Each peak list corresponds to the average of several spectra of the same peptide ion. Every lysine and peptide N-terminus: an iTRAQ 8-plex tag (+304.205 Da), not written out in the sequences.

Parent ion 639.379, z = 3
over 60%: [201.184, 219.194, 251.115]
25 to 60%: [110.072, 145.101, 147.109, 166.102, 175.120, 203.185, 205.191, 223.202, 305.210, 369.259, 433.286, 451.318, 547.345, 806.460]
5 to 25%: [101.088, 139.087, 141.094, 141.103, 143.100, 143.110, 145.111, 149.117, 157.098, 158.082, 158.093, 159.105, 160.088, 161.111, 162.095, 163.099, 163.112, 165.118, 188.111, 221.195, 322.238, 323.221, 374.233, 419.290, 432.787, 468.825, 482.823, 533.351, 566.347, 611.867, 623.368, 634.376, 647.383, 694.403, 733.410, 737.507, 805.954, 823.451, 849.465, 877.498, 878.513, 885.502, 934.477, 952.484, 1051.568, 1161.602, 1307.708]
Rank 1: KQVEEAGDK - 99%
PTMs: only the fixed ones
Chemical formula: C62[13C]21H142N21[15N]3O26
Theoretical neutral mass: 1915.1143 Da
Share of listed intensity explained: 25%
Backbone bonds with an ion: 8 of 8
Protein: Chaperone protein DnaK (dnaK, P0A6Y8)
Species: Escherichia coli
Stretches of unproven order: none
Identified fragments:
intact tag	305.210
b1(2+)	369.259
b2(2+)	433.286
y1	451.318
b3(2+)	482.823
b4(2+)	547.345
y2	566.347
b5(2+)	611.867
y3	623.368
b6(2+)	647.383
y4	694.403
b8(2+)	733.410
b1	737.507
y5	823.451
y6-H2O	934.477
y6	952.484
y7	1051.568
y8-H2O	1161.602

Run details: Sample: Escherichia coli. Precursors were fragmented using HCD.